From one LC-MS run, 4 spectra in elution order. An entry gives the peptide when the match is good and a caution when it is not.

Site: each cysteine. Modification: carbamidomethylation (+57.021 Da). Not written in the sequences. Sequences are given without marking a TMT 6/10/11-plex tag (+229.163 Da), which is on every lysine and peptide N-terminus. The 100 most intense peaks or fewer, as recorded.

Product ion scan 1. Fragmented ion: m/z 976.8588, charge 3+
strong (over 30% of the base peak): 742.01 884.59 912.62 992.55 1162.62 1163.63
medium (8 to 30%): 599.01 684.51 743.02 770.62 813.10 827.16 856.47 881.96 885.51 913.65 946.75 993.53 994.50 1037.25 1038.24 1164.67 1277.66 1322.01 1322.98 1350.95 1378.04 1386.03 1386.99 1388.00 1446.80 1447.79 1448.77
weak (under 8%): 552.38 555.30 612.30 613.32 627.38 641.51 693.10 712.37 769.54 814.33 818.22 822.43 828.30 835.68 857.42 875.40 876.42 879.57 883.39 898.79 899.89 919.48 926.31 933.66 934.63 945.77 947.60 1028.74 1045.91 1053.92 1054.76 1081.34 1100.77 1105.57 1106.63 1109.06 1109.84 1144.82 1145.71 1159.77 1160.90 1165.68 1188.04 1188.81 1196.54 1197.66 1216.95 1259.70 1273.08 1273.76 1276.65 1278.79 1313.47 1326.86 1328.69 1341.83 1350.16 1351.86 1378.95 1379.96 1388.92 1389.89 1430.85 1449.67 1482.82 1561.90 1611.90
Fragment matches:
- 555.30: y5
- 612.30: y6
- 641.51: b5
- 684.51: b11²⁺ or a6
- 712.37: b6
- 742.01: b12²⁺
- 769.54: b7
- 770.62: b13²⁺
- 822.43: y8
- 827.16: b14²⁺
- 856.47: b8
- 857.42: b8 iso1
- 879.57: y9
- 912.62: b16²⁺
- 992.55: y10
- 993.53: y10 iso1
- 1037.25: y19²⁺
- 1105.57: y11
- 1106.63: y11 iso1
- 1162.62: y12
- 1163.63: y12 iso1
- 1276.65: y13
- 1322.01: y26²⁺
- 1378.04: b26²⁺
- 1446.80: y15
- 1447.79: y15 iso1
- 1482.82: b12
- 1561.90: y16
Peptide call: GPP[Oxidation]GSAGSPGKDGLNGLP[Oxidation]GPIGP[Oxidation]P[Oxidation]GPR, probability 0.35; else GPP[Oxidation]GSAGSPGKDGLNGLP[Oxidation]GPIGPP[Oxidation]GP[Oxidation]R, probability 0.35; else something else, probability 0.30
Localization is not certain.

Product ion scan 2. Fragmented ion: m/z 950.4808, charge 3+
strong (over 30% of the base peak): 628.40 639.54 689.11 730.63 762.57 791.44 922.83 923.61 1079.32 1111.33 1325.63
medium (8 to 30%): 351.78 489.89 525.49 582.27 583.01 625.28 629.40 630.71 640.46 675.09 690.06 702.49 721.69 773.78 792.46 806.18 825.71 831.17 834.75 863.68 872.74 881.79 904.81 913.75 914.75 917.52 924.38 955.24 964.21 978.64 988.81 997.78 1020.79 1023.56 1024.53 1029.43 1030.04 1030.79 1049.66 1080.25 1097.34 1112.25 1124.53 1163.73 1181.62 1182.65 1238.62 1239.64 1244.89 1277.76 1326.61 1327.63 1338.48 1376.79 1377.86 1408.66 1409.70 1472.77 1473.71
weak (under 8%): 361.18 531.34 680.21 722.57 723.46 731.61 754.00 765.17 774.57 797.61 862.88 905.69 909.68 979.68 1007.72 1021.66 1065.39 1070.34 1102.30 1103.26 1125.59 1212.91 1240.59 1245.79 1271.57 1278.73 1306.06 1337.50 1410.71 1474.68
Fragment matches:
- 351.78: b2²⁺
- 361.18: y3
- 489.89: b4²⁺
- 525.49: b5²⁺
- 531.34: y5
- 628.40: y6
- 629.40: y6 iso1
- 639.54: b7²⁺
- 689.11: b8²⁺
- 702.49: b2
- 762.57: b9²⁺
- 791.44: y7
- 792.46: y7 iso1
- 797.61: b3-H2O
- 806.18: b10²⁺
- 825.71: b11-H2O²⁺
- 834.75: b11²⁺
- 913.75: b13²⁺
- 955.24: b14-H2O²⁺
- 964.21: b14²⁺
- 978.64: b4
- 979.68: b4 iso1
- 1020.79: b15-H2O²⁺
- 1023.56: y9
- 1024.53: y9 iso1
- 1049.66: b5
- 1102.30: b16-H2O²⁺
- 1111.33: b16²⁺
- 1124.53: y10
- 1125.59: y10 iso1
- 1163.73: b6
- 1181.62: y11
- 1182.65: y11 iso1
- 1238.62: y12
- 1239.64: y12 iso1
- 1244.89: b19²⁺
- 1277.76: b7
- 1278.73: b7 iso1
- 1325.63: y13
- 1326.61: y13 iso1
- 1376.79: b8
- 1377.86: b8 iso1
- 1472.77: y14
- 1473.71: y14 iso1
Peptide call: KDLYANNVM[Oxidation]SGGTTMYPGIADR at M+1, probability 0.65; else KDLYANN[Deamidated]VM[Oxidation]SGGTTMYPGIADR, probability 0.15; else something else, probability 0.20
Deamidation and a 13C precursor both add about 1 Da.

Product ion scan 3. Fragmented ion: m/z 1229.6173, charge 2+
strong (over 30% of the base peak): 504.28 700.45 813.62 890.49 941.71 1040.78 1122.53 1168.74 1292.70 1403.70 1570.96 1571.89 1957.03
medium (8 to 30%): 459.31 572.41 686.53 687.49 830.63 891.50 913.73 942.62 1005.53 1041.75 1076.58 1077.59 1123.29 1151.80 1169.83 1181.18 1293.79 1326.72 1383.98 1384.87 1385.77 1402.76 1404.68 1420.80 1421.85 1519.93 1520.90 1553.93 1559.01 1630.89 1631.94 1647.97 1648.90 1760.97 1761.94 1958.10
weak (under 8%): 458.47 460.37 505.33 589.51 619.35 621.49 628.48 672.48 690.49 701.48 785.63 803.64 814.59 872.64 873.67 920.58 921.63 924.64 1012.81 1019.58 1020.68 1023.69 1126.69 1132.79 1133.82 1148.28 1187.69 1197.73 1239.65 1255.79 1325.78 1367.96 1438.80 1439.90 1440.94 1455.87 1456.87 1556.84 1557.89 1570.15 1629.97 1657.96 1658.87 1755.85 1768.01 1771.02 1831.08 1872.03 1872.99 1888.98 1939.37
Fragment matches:
- 458.47: b2
- 621.49: b3
- 628.48: y6
- 920.58: b6
- 1005.53: y9-H2O
- 1019.58: b7
- 1132.79: b8
- 1325.78: y13
- 1420.80: y14-H2O
- 1421.85: y14-H2O iso1
- 1438.80: y14
Peptide call: DLYANNVLSGGTTMYPGIADR at M+1, probability 0.25; else something else, probability 0.75

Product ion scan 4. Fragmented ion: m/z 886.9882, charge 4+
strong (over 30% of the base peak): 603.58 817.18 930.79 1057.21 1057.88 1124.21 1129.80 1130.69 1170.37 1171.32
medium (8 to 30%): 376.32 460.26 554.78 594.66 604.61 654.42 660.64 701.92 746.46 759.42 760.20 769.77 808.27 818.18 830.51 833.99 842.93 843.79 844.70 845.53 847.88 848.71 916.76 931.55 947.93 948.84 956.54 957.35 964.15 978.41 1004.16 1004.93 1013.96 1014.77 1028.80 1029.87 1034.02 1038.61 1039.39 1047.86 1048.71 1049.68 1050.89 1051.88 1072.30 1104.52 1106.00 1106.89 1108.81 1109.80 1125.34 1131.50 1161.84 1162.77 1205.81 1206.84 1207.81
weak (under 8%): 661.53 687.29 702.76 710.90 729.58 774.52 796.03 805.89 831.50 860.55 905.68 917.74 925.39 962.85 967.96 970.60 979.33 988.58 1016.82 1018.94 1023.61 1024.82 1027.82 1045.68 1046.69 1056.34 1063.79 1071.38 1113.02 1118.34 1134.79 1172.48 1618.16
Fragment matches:
- 376.32: y1
- 460.26: b2
- 603.58: y6²⁺
- 654.42: y3
- 660.64: y7²⁺
- 701.92: b10²⁺
- 746.46: b6
- 759.42: b11²⁺
- 769.77: y9²⁺
- 817.18: b12²⁺
- 845.53: b7
- 930.79: b14²⁺
- 956.54: y12²⁺
- 1004.16: b15²⁺
- 1013.96: y13²⁺
- 1038.61: b16-H2O²⁺
- 1045.68: b9
- 1047.86: b16²⁺
- 1057.21: b23³⁺
- 1108.81: y5
- 1109.80: y5 iso1
- 1113.02: b17²⁺
- 1170.37: b18²⁺
- 1205.81: y6
- 1206.84: y6 iso1
Peptide call: TEGGATVTVKDDQVFSMNPPKYDK at M+1, probability 0.90

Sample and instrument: The biological source of the sample is Mus musculus. Proteome profiling of tibialis anterior muscle from wild-type C57BL/6 mice and two dystrophin-deficient Duchenne muscular dystrophy models (mdx and mdx52) at three ages, with three mice per group. Each age was analysed as one TMT10 set containing all three genotypes, then fractionated by peptide isoelectric focusing. Sample conditions: strain: C57BL/6 background; material: tibialis anterior muscle; health: mixed: healthy and Duchenne muscular dystrophy models; time: 16 weeks of age; multiplexed genotypes: wild type, mdx, mdx52 (3 mice each). Cleaved with trypsin. How were the spectra acquired? On Q Exactive, using CID. Fragment m/z values are accurate only to about 0.5.